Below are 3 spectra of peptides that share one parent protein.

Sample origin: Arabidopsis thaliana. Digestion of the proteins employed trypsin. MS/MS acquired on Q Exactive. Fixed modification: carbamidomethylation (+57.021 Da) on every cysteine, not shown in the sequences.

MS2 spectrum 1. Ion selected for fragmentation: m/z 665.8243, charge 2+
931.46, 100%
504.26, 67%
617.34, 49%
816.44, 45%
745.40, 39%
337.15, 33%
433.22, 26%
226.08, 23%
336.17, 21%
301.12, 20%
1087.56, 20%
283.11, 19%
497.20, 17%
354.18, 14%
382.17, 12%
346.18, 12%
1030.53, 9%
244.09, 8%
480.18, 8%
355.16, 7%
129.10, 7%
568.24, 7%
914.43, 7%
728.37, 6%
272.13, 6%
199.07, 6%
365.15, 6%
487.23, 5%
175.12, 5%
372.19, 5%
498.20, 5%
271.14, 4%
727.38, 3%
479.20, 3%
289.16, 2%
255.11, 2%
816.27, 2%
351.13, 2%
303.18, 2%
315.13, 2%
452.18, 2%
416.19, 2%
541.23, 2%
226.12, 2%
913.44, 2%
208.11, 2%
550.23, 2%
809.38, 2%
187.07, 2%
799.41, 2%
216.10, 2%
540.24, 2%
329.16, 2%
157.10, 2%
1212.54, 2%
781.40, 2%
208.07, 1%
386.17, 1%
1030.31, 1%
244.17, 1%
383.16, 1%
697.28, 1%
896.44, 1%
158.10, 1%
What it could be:
1) ENGVDAQIASGGGR (near certain, 99%)
Peak identities:
mz,ion
931.46,y10
504.26,y6
617.34,y7
816.44,y9
745.40,y8
433.22,y5
226.08,b2-H2O
301.12,b3
1087.56,y12
283.11,b3-H2O
497.20,b5-H2O
382.17,b4-H2O
346.18,y4
1030.53,y11
244.09,b2
129.10,int. GV-CO
568.24,b6-H2O
914.43,y10-NH3
728.37,y8-NH3
272.13,int. GVD
487.23,y6-NH3
175.12,y1
271.14,int. NGV
727.38,y8-H2O
289.16,y3
315.13,int. DAQ
416.19,y5-NH3
809.38,b8-H2O
187.07,int. DA
799.41,y9-NH3
216.10,a2
329.16,y4-NH3
157.10,int. GV
386.17,int. NGVD
383.16,b4-NH3
697.28,b7-NH3
158.10,y1-NH3

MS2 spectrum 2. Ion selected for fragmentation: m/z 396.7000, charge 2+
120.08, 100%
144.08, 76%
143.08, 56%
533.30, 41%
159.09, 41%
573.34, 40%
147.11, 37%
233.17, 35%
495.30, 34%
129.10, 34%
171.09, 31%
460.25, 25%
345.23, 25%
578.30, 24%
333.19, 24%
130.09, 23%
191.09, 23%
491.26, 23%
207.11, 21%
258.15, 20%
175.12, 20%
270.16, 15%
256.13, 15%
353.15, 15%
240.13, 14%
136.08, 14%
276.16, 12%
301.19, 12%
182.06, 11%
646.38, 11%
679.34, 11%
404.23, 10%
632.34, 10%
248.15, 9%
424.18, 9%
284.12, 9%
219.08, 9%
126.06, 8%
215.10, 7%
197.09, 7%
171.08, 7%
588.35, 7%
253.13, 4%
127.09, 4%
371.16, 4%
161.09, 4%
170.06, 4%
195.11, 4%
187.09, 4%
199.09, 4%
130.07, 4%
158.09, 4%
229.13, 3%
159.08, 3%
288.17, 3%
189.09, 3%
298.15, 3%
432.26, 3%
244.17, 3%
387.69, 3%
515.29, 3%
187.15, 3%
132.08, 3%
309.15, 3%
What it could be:
1) [Acetyl]-ATSSAWK (near certain, 99%)
Peak identities:
mz,ion
159.09,imm W
147.11,y1
129.10,y1-H2O
578.30,y5
333.19,y2
130.09,y1-NH3
491.26,y4
679.34,y6
404.23,y3
284.12,b3-H2O
215.10,b2
197.09,b2-H2O
371.16,b4-H2O
387.69,precursor-H2O++

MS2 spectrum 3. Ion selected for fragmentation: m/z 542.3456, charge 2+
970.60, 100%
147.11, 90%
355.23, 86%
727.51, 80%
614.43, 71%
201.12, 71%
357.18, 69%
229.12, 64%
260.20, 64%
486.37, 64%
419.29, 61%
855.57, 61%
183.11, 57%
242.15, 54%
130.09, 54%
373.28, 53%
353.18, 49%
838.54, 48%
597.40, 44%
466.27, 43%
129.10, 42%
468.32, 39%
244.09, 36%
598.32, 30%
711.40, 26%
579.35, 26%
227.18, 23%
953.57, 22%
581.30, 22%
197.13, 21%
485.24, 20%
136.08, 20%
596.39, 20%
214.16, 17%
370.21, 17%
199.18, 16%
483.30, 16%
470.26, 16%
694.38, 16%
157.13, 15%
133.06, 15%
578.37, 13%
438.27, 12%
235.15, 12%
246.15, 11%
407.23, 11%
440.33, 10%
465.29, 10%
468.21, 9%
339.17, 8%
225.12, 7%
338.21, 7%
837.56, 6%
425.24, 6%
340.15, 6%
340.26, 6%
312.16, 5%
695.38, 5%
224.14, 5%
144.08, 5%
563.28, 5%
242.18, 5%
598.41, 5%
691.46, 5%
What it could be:
1) LDQLQLLIK (near certain, 99%)
Peak identities:
mz,ion
970.60,y8
147.11,y1
355.23,int. LQL
727.51,y6
614.43,y5
201.12,a2
357.18,b3
229.12,b2
260.20,y2
486.37,y4
855.57,y7
242.15,int. QL
130.09,y1-NH3
373.28,y3
838.54,y7-NH3
597.40,y5-NH3
129.10,y1-H2O
468.32,int. LQLL
244.09,int. DQ
598.32,b5
711.40,b6
227.18,int. LL
953.57,y8-NH3
581.30,b5-NH3
485.24,int. DQLQ
214.16,int. QL-CO
370.21,int. QLQ
199.18,int. LL-CO
483.30,int. QLQL
470.26,b4
694.38,b6-NH3
339.17,b3-H2O
340.15,b3-NH3
340.26,int. LLI

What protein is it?
2,3-bisphosphoglycerate-independent phosphoglycerate mutase 1 (PGM1, O04499).

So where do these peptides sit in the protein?
ATSSAWK (2-8), LDQLQLLIK (142-150), ENGVDAQIASGGGR (192-205).

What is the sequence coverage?
Residue count: 30 covered of 557 total (5%).